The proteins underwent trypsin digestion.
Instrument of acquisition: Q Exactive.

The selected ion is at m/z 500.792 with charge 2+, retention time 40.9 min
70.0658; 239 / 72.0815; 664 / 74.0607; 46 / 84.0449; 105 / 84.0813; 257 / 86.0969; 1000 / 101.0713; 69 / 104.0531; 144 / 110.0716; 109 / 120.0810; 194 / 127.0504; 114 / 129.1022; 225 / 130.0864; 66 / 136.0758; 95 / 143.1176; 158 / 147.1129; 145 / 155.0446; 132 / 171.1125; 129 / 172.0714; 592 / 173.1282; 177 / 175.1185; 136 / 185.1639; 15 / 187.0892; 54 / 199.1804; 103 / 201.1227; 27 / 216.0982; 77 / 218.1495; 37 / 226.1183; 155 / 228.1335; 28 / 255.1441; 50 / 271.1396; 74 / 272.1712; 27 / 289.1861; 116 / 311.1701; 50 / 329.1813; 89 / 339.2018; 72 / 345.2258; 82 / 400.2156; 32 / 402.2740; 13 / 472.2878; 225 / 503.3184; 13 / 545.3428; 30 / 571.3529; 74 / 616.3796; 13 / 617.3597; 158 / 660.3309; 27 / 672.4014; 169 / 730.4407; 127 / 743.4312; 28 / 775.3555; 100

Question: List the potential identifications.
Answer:
  GNVINTIAAK (prob. 99%)

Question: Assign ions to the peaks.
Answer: immonium V = 72.0815 | immonium T = 74.0607 | immonium K-NH3 = 84.0813 | immonium L/I = 86.0969 | y1-H2O+ = 129.1022 | y1-NH3+ = 130.0864 | y1+ = 147.1129 | b2-NH3+ = 155.0446 | b2+ = 172.0714 | y2-NH3+ = 201.1227 | int NT = 216.0982 | y2+ = 218.1495 | int IN = 228.1335 | b3+ = 271.1396 | y3+ = 289.1861 | int INT-H2O = 311.1701 | int INT = 329.1813 | int NTIA = 400.2156 | y4+ = 402.2740 | y5+ = 503.3184 | y6+ = 617.3597 | y7+ = 730.4407